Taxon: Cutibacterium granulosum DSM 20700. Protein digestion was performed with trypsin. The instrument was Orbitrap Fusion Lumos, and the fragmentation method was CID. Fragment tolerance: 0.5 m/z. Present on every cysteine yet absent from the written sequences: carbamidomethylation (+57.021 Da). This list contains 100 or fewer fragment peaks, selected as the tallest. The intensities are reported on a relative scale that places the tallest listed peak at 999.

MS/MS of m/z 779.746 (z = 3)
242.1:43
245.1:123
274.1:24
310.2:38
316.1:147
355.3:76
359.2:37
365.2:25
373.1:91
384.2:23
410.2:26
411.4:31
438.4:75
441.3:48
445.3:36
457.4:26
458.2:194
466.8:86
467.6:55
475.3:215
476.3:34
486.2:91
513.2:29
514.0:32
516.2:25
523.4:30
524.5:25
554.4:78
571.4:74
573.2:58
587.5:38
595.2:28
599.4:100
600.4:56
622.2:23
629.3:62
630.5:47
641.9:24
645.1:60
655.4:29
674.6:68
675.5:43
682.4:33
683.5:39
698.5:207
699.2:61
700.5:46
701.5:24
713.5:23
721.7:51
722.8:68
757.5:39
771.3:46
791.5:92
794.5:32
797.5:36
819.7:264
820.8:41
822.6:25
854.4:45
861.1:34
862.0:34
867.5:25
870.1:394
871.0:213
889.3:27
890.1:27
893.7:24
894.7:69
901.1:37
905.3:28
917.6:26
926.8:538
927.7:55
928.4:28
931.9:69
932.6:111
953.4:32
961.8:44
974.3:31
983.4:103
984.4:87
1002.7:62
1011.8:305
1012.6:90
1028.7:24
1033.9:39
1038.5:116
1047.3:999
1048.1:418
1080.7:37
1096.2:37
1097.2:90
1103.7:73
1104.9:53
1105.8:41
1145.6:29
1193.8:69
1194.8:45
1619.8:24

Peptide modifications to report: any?
Negative.

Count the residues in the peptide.
21 residues long.

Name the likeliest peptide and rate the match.
1. MLAGLLTGHWLPDRWDGTAVK (99%)

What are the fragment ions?
b2 at 245.1, b3 at 316.1, b4 at 373.1, y5-NH3 or a5 at 458.2, y8++ at 466.8, y5 at 475.3, y5 iso1 at 476.3, b5 at 486.2, b6 at 599.4, y11++ at 629.3, b7-H2O at 682.4, y19+++ at 698.5, b7 at 700.5, b7 iso1 at 701.5, b8 at 757.5, y14++ at 819.7, y15++ at 870.1, y16++ at 926.8, b16++ at 931.9, y17++ at 983.4, y18++ at 1011.8, y9 or y19++ at 1047.3, b10 at 1080.7, b20++ at 1096.2, y20++ at 1103.7, b11 at 1193.8, b11 iso1 at 1194.8

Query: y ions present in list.
y5, y8, y11, y14, y15, y16, y17, y18, y19 and y20.

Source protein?
Phenylalanine--tRNA ligase beta subunit (pheT, A0A9X5LWX0), residues 645 to 665.